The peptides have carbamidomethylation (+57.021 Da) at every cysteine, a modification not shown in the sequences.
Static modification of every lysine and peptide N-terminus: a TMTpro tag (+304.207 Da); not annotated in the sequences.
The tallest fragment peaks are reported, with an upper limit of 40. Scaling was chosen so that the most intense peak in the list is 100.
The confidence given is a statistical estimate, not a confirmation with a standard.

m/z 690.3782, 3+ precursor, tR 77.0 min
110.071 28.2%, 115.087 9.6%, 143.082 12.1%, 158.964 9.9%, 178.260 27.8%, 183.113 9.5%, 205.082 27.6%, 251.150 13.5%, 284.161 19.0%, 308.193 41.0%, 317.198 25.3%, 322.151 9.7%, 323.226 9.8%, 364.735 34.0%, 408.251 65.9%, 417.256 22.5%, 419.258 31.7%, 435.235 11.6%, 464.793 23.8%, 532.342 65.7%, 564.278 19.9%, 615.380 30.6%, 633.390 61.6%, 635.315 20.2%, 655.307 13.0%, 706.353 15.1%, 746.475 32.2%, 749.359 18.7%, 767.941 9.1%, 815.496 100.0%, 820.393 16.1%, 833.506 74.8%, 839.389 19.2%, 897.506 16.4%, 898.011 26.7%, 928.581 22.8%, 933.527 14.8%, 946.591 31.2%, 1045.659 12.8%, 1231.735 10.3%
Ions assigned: y2 +AD = 205.08 | y6 = 655.31 | y8 +PS = 839.39 | b1 +N = 419.26 | b2 +I = 532.34 | b3 +T = 633.39 | b4 +L = 746.48 | b5 +S = 833.51 | b6 +L = 946.59 | b7 +V = 1045.66 | b14(2+) = 897.51 | b3-18 = 615.38 | b5-18 = 815.50 | b6-18 = 928.58 | int AA-28 = 115.09 | int AA = 143.08 | int HL = 251.15 | int PSH = 322.15 | int PSHL = 435.24 | int PSHLE = 564.28 | int PSHLEA = 635.32 | imm. H = 110.07 | b14(2+) iso1 = 898.01
Peptide candidates:
1. NITLSLVANPSHLEAAD 0.99
Formula: C84[13C]7H150N22[15N]2O30
Calculated mass: 2068.1125 Da
Share of listed intensity explained: 65%
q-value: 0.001
Source protein: 2-oxoglutarate dehydrogenase complex component E1 (Ogdh, Q60597)
Position in protein: 365-381
Protein's organism: Mus musculus
Precursor neutral mass: 2068.113 Da
Stretches of unproven order: A8-N9, P10-S11, H12-E14, A16-D17

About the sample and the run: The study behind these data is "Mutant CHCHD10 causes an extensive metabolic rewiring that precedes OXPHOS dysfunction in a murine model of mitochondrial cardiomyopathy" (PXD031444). Sample species: Mus musculus. Sample conditions: material: heart. Protein cleavage by trypsin. MS/MS on Orbitrap Fusion Lumos, fragmentation by HCD.